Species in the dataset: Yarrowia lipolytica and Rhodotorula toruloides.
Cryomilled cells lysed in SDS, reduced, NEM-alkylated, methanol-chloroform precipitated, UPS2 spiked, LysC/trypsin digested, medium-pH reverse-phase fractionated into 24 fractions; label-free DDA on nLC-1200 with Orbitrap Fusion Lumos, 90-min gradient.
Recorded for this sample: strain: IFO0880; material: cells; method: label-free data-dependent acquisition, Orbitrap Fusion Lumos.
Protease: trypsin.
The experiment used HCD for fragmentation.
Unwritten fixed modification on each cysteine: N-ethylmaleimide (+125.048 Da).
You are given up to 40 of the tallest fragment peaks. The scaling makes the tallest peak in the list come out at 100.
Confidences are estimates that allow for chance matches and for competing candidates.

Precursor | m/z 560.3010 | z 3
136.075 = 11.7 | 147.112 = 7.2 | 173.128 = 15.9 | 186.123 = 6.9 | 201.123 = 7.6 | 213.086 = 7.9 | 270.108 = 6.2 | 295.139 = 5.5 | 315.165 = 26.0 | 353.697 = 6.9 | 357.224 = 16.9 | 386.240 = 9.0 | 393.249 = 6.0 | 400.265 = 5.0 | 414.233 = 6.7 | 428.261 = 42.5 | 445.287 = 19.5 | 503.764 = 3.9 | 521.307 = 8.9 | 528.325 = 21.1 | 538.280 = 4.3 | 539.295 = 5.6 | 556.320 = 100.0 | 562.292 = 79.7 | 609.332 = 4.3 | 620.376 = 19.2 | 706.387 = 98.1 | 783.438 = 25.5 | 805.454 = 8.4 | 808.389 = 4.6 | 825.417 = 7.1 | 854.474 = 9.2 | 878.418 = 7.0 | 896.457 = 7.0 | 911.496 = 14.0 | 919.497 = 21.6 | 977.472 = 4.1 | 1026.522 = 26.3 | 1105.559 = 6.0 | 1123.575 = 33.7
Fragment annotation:
- y1, 147.112
- y3, 393.249
- y4, 521.307
- y5, 620.376
- y6, 783.438
- y7, 854.474
- y8, 911.496
- y9, 1026.522
- y10, 1123.575
- y10++, 562.292
- b3, 357.224
- b4, 428.261
- b5, 556.320
- b8, 825.417
- b9, 896.457
- y10-H2O, 1105.559
- b5-NH3, 539.295
- b8-NH3, 808.389
- a4, 400.265
- a5, 528.325
- internal-SI-CO, 173.128
- internal-SI, 201.123
- internal-PD, 213.086
- internal-PDG, 270.108
- imm. Y, 136.075
Proposed sequence: RSIAQPDGAYVQFVK
Estimated confidence: confident
Modifications: none | Molecular formula: C76H119N21O22 | Calculated mass: 1677.8839 Da | Precursor mass error: -1.6 ppm | Matched intensity: 68% | Backbone bonds with an ion: 11 of 14 | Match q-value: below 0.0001 | Order not shown by the fragments: R1-I3, F13-V14